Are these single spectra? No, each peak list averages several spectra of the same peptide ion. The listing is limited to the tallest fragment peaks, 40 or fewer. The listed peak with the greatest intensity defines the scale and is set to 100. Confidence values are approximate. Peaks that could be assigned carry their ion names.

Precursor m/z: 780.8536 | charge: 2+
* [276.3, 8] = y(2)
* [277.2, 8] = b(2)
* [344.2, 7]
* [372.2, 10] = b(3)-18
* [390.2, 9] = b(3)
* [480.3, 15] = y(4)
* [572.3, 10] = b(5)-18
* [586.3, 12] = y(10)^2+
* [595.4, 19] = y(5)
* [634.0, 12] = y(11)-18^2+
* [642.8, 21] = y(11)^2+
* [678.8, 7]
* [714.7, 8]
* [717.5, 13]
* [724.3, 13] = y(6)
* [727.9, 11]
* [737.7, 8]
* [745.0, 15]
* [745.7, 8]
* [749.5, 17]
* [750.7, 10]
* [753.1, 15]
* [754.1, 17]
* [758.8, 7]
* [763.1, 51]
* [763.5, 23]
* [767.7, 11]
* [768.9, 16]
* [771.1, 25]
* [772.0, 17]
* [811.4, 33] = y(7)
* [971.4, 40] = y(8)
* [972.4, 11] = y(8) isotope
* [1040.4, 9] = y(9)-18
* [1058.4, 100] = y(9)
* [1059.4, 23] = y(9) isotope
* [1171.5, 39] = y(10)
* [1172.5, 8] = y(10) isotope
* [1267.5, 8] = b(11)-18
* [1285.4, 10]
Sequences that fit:
* EFILSC(cam)SEDGFTR: confident, 99%
Modifications: carbamidomethylation on C6
Calculated mass: 1559.6926 Da
Intensity explained: 58%
From protein: Transcription initiation factor TFIID subunit taf73 (taf73, O74319)
Organism: Schizosaccharomyces pombe
Stretches of unproven order: E1-F2, G10-F11, T12-R13

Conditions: Sample organism: Schizosaccharomyces pombe. Method used for fragmentation: CID. Fragment masses are of low resolution, good to about 0.5 m/z.